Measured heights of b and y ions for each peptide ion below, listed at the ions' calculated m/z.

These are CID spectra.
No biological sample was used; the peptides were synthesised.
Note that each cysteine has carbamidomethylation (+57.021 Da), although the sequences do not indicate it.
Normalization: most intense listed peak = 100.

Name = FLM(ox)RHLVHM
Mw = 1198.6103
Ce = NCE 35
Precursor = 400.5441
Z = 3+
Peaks
150.058[15] "y1"
250.138[1] "y4++"
261.160[7] "b2"
287.117[11] "y2"
351.181[34] "b5++"
386.186[8] "y3"
408.195[6] "b3"
457.257[7] "b7++"
470.236[52] "y7++"
499.270[8] "y4"
525.787[100] "b8++"
526.778[33] "y8++"
636.329[2] "y5"
701.355[2] "b5"
814.439[2] "b6"
913.508[9] "b7"

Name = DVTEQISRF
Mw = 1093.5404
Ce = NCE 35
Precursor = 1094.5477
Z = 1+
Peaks
409.219[3] "y3"
445.193[3] "b4"
573.251[6] "b5"
650.362[23] "y5"
686.336[4] "b6"
779.405[2] "y6"
880.452[7] "y7"
929.469[23] "b8"
979.521[100] "y8"

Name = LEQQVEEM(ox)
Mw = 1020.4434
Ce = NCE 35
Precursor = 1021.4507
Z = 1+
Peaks
371.193[5] "b3"
424.138[3] "y3"
499.251[14] "b4"
523.207[10] "y4"
598.320[67] "b5"
651.265[12] "y5"
727.362[53] "b6"
779.324[31] "y6"
856.405[100] "b7"
908.367[2] "y7"

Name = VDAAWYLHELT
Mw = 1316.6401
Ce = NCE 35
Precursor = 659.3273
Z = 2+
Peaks
215.103[4] "b2"
286.140[5] "b3"
357.177[6] "b4"
362.192[2] "y3"
478.735[2] "b8++"
481.243[2] "y7++"
499.251[12] "y4"
543.256[54] "b5"
552.280[2] "y9++"
599.798[100] "b10++"
612.335[10] "y5"
706.320[7] "b6"
775.398[26] "y6"
819.404[11] "b7"
956.462[7] "b8"
961.478[23] "y7"
1032.515[5] "y8"
1085.505[32] "b9"
1103.552[6] "y9"
1198.589[27] "b10"

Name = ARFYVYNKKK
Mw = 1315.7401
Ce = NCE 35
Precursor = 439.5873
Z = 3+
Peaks
147.113[17] "y1"
340.708[25] "y5++"
375.214[8] "b3"
403.303[17] "y3"
517.346[50] "y4"
538.277[92] "b4"
545.308[8] "y8++"
585.825[100] "b9++"
637.346[100] "b5"
680.409[42] "y5"
800.409[17] "b6"
914.452[8] "b7"
1042.547[17] "b8"

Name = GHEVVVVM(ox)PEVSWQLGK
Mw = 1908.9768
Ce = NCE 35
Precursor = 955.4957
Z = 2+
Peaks
317.218[6] "y3"
324.130[9] "b3"
423.199[16] "b4"
445.277[7] "y4"
522.267[33] "b5"
621.336[45] "b6"
631.356[4] "y5"
645.332[1] "y11++"
718.388[15] "y6"
720.404[49] "b7"
733.361[1] "b13++"
744.400[3] "y13++"
793.934[4] "y14++"
797.390[1] "b14++"
817.457[7] "y7"
853.932[4] "b15++"
858.455[2] "y15++"
867.439[79] "b8"
882.443[4] "b16++"
926.985[1] "y16++"
946.499[20] "y8"
1043.552[100] "y9"
1093.535[3] "b10"
1190.587[58] "y10"
1192.603[19] "b11"
1279.635[2] "b12"
1289.656[51] "y11"
1388.724[41] "y12"
1465.714[7] "b13"
1487.793[16] "y13"
1586.861[8] "y14"
1593.773[9] "b14"
1706.857[4] "b15"
1715.904[4] "y15"
1763.879[2] "b16"

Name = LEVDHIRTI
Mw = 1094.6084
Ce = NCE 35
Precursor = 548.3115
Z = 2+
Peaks
233.150[6] "y2"
243.134[43] "b2"
297.648[1] "b5++"
320.200[32] "y5++"
342.202[4] "b3"
354.190[1] "b6++"
377.714[18] "y6++"
389.251[50] "y3"
427.248[100] "y7++"
432.240[28] "b7++"
457.229[10] "b4"
482.764[66] "b8++"
491.769[79] "y8++"
502.335[49] "y4"
594.288[20] "b5"
639.394[48] "y5"
707.372[25] "b6"
754.421[48] "y6"
853.489[48] "y7"
863.473[9] "b7"
964.521[4] "b8"
982.532[3] "y8"

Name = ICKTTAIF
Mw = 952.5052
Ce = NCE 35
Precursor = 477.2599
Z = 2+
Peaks
166.086[47] "y1"
274.122[27] "b2"
279.170[19] "y2"
338.178[4] "b6++"
350.207[3] "y3"
394.720[90] "b7++"
402.217[11] "b3"
420.718[8] "y7++"
503.265[4] "b4"
552.303[3] "y5"
604.312[8] "b5"
675.349[42] "b6"
680.398[60] "y6"
788.433[100] "b7"
840.428[26] "y7"

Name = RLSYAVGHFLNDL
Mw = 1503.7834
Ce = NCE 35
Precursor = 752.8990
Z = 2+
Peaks
357.224[1] "b3"
361.172[2] "y3"
442.741[9] "b8++"
457.740[1] "y8++"
474.256[3] "y4"
516.275[18] "b9++"
520.288[3] "b4"
572.817[14] "b10++"
574.790[4] "y10++"
591.325[7] "b5"
621.324[13] "y5"
629.838[25] "b11++"
674.848[3] "y12++"
687.352[100] "b12++"
690.393[21] "b6"
747.415[3] "b7"
758.383[1] "y6"
815.405[17] "y7"
884.474[21] "b8"
914.473[4] "y8"
985.510[2] "y9"
1031.542[9] "b9"
1144.626[7] "b10"
1148.573[1] "y10"

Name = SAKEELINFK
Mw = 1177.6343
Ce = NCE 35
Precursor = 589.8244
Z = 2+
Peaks
287.171[4] "b3"
294.181[9] "y2"
408.224[22] "y3"
416.214[20] "b4"
443.237[2] "b8++"
510.790[100] "y8++"
516.772[3] "b9++"
521.308[16] "y4"
545.257[13] "b5"
546.308[11] "y9++"
634.392[19] "y5"
658.341[9] "b6"
763.435[39] "y6"
771.425[14] "b7"
885.468[8] "b8"
892.477[60] "y7"
1020.572[8] "y8"
1032.536[6] "b9"

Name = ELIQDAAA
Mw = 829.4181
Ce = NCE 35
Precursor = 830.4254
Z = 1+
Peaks
356.218[1] "b3"
475.215[8] "y5"
484.277[5] "b4"
588.299[5] "y6"
599.304[8] "b5"
670.341[34] "b6"
701.383[2] "y7"
741.378[100] "b7"

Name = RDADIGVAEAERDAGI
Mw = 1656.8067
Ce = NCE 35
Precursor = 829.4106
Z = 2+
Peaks
272.135[6] "b2"
343.172[4] "b3"
399.709[2] "b8++"
458.199[58] "b4"
464.230[1] "b9++"
466.228[4] "y9++"
499.749[4] "b10++"
515.762[3] "y10++"
531.289[12] "y5"
544.273[3] "y11++"
564.270[1] "b11++"
571.283[7] "b5"
600.815[1] "y12++"
628.305[3] "b6"
642.321[3] "b12++"
658.328[2] "y13++"
660.331[2] "y6"
693.847[2] "y14++"
699.834[11] "b13++"
727.373[10] "b7"
731.368[21] "y7"
751.360[3] "y15++"
763.863[4] "b15++"
798.410[9] "b8"
860.411[3] "y8"
927.453[22] "b9"
931.448[8] "y9"
998.490[3] "b10"
1030.516[3] "y10"
1087.538[16] "y11"
1127.533[18] "b11"
1200.622[100] "y12"
1315.649[3] "y13"
1386.686[15] "y14"
1501.713[5] "y15"

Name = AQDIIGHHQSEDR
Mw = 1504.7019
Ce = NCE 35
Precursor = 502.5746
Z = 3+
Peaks
175.119[1] "y1"
200.103[5] "b2"
290.146[2] "y2"
315.130[5] "b3"
386.173[2] "y6++"
428.214[3] "b4"
436.722[2] "b8++"
454.702[3] "y7++"
483.213[13] "y8++"
539.755[18] "y9++"
541.298[2] "b5"
596.297[15] "y10++"
608.789[3] "b11++"
634.279[1] "y5"
653.810[100] "y11++"
666.302[4] "b12++"
771.338[2] "y6"